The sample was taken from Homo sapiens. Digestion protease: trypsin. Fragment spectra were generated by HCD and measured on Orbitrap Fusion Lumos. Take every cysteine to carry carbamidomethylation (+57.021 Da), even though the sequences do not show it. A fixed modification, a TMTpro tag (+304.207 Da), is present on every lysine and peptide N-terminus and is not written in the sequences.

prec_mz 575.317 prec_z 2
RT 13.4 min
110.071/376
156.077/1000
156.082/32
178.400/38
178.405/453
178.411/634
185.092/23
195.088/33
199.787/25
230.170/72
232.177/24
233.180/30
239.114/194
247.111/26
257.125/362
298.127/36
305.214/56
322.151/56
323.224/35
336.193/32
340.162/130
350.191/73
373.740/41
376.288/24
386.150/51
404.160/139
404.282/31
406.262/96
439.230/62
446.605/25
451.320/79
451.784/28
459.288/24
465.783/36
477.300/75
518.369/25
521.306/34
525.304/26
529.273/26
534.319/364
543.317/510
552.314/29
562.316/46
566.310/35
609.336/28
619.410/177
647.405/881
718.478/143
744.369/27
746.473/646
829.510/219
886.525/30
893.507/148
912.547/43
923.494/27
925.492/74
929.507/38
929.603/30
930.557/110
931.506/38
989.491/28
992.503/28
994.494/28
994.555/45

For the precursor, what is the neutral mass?
1148.619 Da, obtained as 2 × (m/z − 1.00728).

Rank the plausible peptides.
TAGLVM(ox)TH - very high

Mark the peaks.
m/z 110.071: immonium H
m/z 156.077: y1
m/z 239.114: y2-18
m/z 247.111: int(VM(ox))
m/z 257.125: y2
m/z 305.214: cleaved tag
m/z 340.162: y3-64
m/z 386.150: y3-18
m/z 404.160: y3
m/z 406.262: b1
m/z 439.230: y4-64
m/z 459.288: b2-18
m/z 477.300: b2
m/z 534.319: b3
m/z 543.317: p-64(2+)
m/z 552.314: y5-64
m/z 566.310: p-18(2+)
m/z 609.336: y6-64
m/z 619.410: a4
m/z 647.405: b4
m/z 718.478: a5
m/z 744.369: y7
m/z 746.473: b5
m/z 829.510: b6-64
m/z 893.507: b6
m/z 930.557: b7-64
m/z 994.555: b7